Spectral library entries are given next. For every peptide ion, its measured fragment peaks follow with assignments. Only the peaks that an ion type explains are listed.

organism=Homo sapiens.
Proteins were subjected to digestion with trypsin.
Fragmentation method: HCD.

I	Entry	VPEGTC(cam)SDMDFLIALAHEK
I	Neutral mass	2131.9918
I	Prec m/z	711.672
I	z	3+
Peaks
102.055 / 595 <immonium E>
104.053 / 886 <immonium M>
110.072 / 2295 <immonium H>
120.081 / 10000 <immonium F>
129.102 / 2008 <y1-H2O>
130.086 / 1082 <y1-NH3>
133.043 / 586 <immonium C(cam)>
147.113 / 1447 <y1>
157.133 / 518 <int(IA-CO)>
169.134 / 586 <a2>
185.128 / 504 <int(IA)>
197.129 / 863 <b2>
199.108 / 349 <int(PE-CO)>
199.181 / 1663 <int(LI-CO)>
209.104 / 775 <int(AH)>
227.102 / 608 <int(PE)>
227.176 / 599 <int(LI)>
233.165 / 519 <int(FL-CO)>
239.114 / 279 <int(HE-CO)>
247.074 / 457 <int(DM)>
249.098 / 320 <int(HE-H2O)>
258.145 / 795 <y2-H2O>
261.159 / 479 <int(FL)>
267.109 / 1366 <int(HE)>
276.157 / 591 <y2>
284.125 / 376 <int(PEG)>
322.187 / 635 <int(LAH)>
338.147 / 704 <int(AHE)>
363.098 / 281 <int(C(cam)SD)>
385.172 / 316 <int(PEGT)>
393.225 / 1024 <int(ALAH)>
395.202 / 348 <y3-H2O>
413.214 / 2842 <y3>
451.228 / 491 <int(LAHE)>
484.251 / 2318 <y4>
597.336 / 1785 <y5>
668.375 / 4795 <y6>
781.459 / 3411 <y7>
846.329 / 1680 <b8>
894.544 / 784 <y8>
977.374 / 330 <b9>
1092.400 / 2932 <b10>
Estimated confidence: 99%

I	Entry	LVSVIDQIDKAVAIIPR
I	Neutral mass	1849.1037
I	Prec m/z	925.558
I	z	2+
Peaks
101.071 / 2428 <immonium Q>
159.113 / 1058 <int(VS-CO)>
175.120 / 5328 <y1>
183.149 / 1525 <int(IP-CO)>
185.165 / 5894 <a2>
187.108 / 4154 <int(VS)>
201.123 / 1056 <int(ID-CO)>
211.144 / 1313 <int(IP)>
213.160 / 8520 <b2>
229.121 / 672 <int(ID)>
242.149 / 1042 <int(QI)>
244.093 / 1008 <int(DQ)>
255.145 / 2324 <y2-NH3>
272.172 / 5727 <y2>
282.181 / 7525 <b3-H2O>
300.191 / 7157 <b3>
315.169 / 861 <int(DKA)>
357.178 / 2523 <int(IDQ)>
371.266 / 737 <a4>
381.247 / 4366 <b4-H2O>
385.253 / 2436 <y3>
399.261 / 1109 <b4>
569.376 / 3076 <y5>
668.447 / 2521 <y6>
669.895 / 1001 <y12 2+>
739.483 / 3139 <y7>
819.484 / 985 <y15 2+>
867.577 / 6929 <y8>
982.606 / 10000 <y9>
1095.682 / 3354 <y10>
1205.739 / 821 <y11-H2O>
1223.739 / 3891 <y11>
1338.776 / 8722 <y12>
1451.854 / 4530 <y13>
1637.960 / 759 <y15>
Estimated confidence: 99%

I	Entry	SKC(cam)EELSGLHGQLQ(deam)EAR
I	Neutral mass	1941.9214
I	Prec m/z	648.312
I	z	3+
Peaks
101.071 / 418 <immonium Q>
102.056 / 612 <immonium E>
110.072 / 10000 <immonium H>
133.043 / 2056 <immonium C(cam)>
158.093 / 520 <y1-NH3>
171.113 / 564 <int(GL)>
173.128 / 497 <int(LS-CO)>
175.119 / 3625 <y1>
186.086 / 440 <int(GQ)>
198.124 / 1030 <b2-H2O>
199.108 / 452 <b2-NH3>
201.123 / 324 <int(LS)>
216.135 / 3246 <b2>
241.083 / 524 <int(EE-H2O)>
246.156 / 4679 <y2>
251.150 / 346 <int(LH)>
259.093 / 596 <int(EE)>
262.085 / 1338 <int(C(cam)E-CO)>
272.070 / 941 <int(C(cam)E-H2O)>
290.078 / 2481 <int(C(cam)E)>
375.199 / 1354 <y3>
376.167 / 856 <b3>
419.123 / 3652 <int(C(cam)EE)>
470.231 / 2476 <y8 2+>
504.245 / 859 <y4>
598.804 / 389 <y11 2+>
599.306 / 604 <y5-H2O>
617.322 / 1740 <y5>
711.359 / 494 <b13-H2O 2+>
727.366 / 490 <y6-H2O>
745.378 / 1617 <y6>
775.381 / 343 <y14-H2O 2+>
784.396 / 459 <y14 2+>
785.379 / 418 <y7-NH3>
802.404 / 8522 <y7>
864.403 / 1118 <y15 2+>
922.437 / 358 <y8-NH3>
939.466 / 4068 <y8>
1109.559 / 1475 <y10>
1178.578 / 352 <y11-H2O>
1196.597 / 1991 <y11>
1309.693 / 529 <y12>
Estimated confidence: 98%